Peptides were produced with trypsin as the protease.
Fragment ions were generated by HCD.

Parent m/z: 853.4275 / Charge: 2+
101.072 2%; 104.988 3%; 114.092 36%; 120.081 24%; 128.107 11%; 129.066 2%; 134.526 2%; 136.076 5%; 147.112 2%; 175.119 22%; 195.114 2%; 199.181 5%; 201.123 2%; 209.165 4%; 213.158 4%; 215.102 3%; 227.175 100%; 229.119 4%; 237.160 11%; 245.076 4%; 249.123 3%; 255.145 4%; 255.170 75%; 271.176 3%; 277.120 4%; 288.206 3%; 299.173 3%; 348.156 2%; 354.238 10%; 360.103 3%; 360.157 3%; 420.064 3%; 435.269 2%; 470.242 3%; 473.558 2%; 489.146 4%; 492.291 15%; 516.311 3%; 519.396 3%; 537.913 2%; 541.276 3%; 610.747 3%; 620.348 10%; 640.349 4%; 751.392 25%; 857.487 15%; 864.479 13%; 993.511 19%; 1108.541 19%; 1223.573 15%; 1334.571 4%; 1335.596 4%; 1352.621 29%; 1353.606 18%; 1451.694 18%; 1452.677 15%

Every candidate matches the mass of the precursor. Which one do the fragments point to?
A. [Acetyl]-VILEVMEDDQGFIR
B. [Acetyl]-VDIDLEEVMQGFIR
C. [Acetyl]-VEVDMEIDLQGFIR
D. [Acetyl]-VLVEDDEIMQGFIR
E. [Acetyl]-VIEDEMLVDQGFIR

D

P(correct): 0.99
Fragment matches:
mz,ion
101.072,imm(Q)
114.092,a1
120.081,imm(F)
175.119,y1
201.123,internal VE-CO
213.158,internal LV
227.175,a2
229.119,internal VE
237.160,b2-H2O
245.076,internal ED
255.170,b2
271.176,y2-NH3
288.206,y2
354.238,b3
360.103,internal EDD
435.269,y3
489.146,internal EDDE
492.291,y4
620.348,y5
751.392,y6
864.479,y7
993.511,y8
1108.541,y9
1223.573,y10
1335.596,y11-NH3
1352.621,y11
1451.694,y12